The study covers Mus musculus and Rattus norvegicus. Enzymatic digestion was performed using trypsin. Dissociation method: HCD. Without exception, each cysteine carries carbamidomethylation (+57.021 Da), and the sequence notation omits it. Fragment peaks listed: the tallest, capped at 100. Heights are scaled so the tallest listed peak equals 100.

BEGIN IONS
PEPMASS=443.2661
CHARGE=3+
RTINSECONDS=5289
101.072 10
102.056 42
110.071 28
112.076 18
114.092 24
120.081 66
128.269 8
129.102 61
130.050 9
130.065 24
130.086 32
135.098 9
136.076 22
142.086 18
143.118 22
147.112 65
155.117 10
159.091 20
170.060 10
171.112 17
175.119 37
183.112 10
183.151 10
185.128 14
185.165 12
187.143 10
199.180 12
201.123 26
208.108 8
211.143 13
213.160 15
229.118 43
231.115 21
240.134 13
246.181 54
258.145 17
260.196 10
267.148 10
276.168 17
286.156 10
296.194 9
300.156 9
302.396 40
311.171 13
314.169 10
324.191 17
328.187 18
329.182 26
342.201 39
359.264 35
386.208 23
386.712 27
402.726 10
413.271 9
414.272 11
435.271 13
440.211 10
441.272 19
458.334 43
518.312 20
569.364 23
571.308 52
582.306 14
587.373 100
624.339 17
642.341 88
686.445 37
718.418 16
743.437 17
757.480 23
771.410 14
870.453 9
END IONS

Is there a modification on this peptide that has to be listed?
No, nothing to report.

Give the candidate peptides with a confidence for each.
1) KEALEAVEVLVK | 99%

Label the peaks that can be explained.
102.056 = Imm-E, 129.102 = y(1)-18, 130.086 = y(1)-17, 147.112 = y(1), 240.134 = b(2)-18, 246.181 = y(2), 258.145 = b(2), 286.156 = b(5)^2+, 300.156 = int. EAV, 311.171 = b(3)-18, 314.169 = int. EAL, 324.191 = int. EVL-18, 328.187 = int. VEV, 329.182 = b(3), 342.201 = int. EVL, 359.264 = y(3), 441.272 = int. VEVL, 458.334 = y(4), 569.364 = y(5)-18, 571.308 = b(5), 587.373 = y(5), 624.339 = b(6)-18, 642.341 = b(6), 686.445 = y(6), 757.480 = y(7), 870.453 = b(8)

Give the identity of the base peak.
m/z 587.373 represents y(5), namely the last 5 residues (EVLVK), charge 1+.

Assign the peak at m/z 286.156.
m/z 286.156 is due to b(5)^2+, that is, the first 5 residues (KEALE), charge 2+.

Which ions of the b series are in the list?
b2, b3, b5, b6 and b8.

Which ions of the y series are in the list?
y1, y2, y3, y4, y5, y6 and y7.